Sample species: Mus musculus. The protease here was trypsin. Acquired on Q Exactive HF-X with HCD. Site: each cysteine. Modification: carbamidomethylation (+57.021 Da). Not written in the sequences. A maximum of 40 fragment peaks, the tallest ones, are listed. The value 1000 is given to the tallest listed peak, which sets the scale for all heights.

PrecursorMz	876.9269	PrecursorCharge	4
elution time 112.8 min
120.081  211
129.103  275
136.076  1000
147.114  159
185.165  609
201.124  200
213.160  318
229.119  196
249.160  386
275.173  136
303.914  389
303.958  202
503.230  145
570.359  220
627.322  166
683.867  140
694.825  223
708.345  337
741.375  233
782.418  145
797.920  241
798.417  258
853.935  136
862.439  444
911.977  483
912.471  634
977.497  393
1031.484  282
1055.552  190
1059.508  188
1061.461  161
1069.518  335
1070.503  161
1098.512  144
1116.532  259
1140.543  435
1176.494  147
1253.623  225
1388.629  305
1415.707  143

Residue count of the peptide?
30 amino acid residues.

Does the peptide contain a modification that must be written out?
No reportable modification.

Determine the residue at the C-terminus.
That is lysine (K).

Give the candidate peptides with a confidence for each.
VIDTKSEEELEDYMVEIDILASCDHPNIVK 0.99

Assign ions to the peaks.
136.08 immonium Y, 912.47 y16++ isotope, 185.17 a2+, 911.98 y16++, 862.44 y15++, 1140.54 y10+, 977.50 y17++, 1069.52 y9+, 213.16 b2+, 1388.63 b12+, 1031.48 b9+, 129.10 y1-H2O+, 1116.53 y19++, 798.42 y14++ isotope, 797.92 y14++, 741.38 y13++, 1253.62 y11+, 694.83 b12++, 570.36 y5+, 201.12 int(ID-CO), 229.12 int(ID), 627.32 y11++, 1061.46 b18-NH3++, 147.11 y1+, 683.87 y12++, 853.94 y15-NH3++

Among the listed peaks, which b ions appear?
b2, b9 and b12.

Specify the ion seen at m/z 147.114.
m/z 147.114 is due to y1+, that is, the last residue (K), charge 1+.

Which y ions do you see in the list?
y1, y5, y9, y10, y11, y12, y13, y14, y15, y16, y17 and y19.